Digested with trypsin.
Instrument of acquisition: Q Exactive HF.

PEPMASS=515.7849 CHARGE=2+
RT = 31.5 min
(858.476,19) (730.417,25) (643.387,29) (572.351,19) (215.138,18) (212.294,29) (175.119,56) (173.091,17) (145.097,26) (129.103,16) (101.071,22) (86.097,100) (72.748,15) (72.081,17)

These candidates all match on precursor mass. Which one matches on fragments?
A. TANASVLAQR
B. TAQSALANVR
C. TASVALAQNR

B fits best.

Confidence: high, 99%
Assignments: 72.081 [immonium V], 86.097 [immonium L/I], 101.071 [immonium Q], 145.097 [a2], 173.091 [b2], 175.119 [y1], 572.351 [y5], 643.387 [y6], 730.417 [y7], 858.476 [y8]